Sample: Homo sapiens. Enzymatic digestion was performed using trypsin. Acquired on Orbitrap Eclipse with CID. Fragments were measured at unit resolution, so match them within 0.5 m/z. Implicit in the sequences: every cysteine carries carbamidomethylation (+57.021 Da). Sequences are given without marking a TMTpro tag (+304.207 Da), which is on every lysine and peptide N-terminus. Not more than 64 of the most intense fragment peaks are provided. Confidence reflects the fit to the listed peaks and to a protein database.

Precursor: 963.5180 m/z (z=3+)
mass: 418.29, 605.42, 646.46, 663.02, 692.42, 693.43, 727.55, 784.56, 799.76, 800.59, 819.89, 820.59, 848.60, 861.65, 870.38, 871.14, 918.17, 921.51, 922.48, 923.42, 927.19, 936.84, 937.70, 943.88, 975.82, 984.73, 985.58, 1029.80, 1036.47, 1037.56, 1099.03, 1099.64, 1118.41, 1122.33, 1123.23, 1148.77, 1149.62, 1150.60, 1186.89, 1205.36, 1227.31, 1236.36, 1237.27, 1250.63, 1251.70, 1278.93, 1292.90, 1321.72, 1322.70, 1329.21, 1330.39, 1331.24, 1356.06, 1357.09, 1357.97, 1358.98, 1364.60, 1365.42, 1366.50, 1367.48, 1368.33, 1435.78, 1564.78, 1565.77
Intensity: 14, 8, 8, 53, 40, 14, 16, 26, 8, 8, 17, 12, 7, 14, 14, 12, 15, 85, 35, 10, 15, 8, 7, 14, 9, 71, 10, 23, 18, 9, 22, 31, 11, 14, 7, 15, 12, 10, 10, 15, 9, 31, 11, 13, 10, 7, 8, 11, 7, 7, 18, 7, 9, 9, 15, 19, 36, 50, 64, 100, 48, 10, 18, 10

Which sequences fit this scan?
{"IVEMKDENATLDGGDVLFTGR": "confident"}

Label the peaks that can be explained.
418.29 is b1, 605.42 is b5++, 646.46 is b3, 663.02 is b6++, 692.42 is y6, 693.43 is y6 isotope, 727.55 is b7++, 784.56 is b8++, 819.89 is b9++, 861.65 is b10-H2O++, 870.38 is b10++, 918.17 is b11-H2O++, 921.51 is y9, 922.48 is y9 isotope, 927.19 is b11++, 975.82 is b12-H2O++, 984.73 is b12++, 1036.47 is y10, 1037.56 is y10 isotope, 1099.03 is b15++, 1122.33 is y18++, 1148.77 is b16++, 1186.89 is y19++, 1205.36 is b17++, 1227.31 is y20-H2O++, 1236.36 is y20++, 1250.63 is y12, 1251.70 is y12 isotope, 1278.93 is b18++, 1321.72 is y13, 1322.70 is y13 isotope, 1329.21 is b19++, 1357.97 is b20++, 1435.78 is y14, 1564.78 is y15, 1565.77 is y15 isotope